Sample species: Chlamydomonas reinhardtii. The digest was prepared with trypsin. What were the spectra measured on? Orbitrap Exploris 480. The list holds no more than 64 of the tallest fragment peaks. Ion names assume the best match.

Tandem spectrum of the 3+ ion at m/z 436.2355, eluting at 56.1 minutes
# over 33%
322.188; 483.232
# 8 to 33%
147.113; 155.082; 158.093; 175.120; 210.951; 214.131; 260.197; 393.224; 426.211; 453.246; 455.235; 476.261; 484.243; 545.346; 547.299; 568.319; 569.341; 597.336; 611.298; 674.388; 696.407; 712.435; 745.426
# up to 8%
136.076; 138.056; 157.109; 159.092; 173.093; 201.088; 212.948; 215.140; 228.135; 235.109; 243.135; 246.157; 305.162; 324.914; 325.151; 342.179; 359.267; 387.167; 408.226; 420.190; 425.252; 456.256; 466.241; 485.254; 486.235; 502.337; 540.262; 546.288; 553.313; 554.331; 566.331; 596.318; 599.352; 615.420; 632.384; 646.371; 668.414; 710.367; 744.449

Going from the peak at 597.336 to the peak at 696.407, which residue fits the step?
Observed difference: 99.071. Matching residue: valine (V). Residue mass: 99.068.

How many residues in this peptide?
Number of residues: 11.

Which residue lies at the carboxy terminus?
Arginine, R.

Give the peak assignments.
y1-18	157.109
y1-17	158.093
y1	175.120
y2	246.157
y3	393.224
b4-18	466.241
y4-64	476.261
y4	540.262
y5-64	547.299
a5	569.341
b5	597.336
y5	611.298
y6-64	646.371
a6	668.414
b6	696.407
y6	710.367

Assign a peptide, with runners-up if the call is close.
RPETLVAM[Oxidation]FAR (very strong)

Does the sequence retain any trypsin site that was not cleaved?
None.

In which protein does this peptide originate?
Uncharacterized protein (CHLRE_09g394350v5, A0A2K3DDA3), residues 446 to 456.

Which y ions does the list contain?
y1, y2, y3, y4, y5 and y6.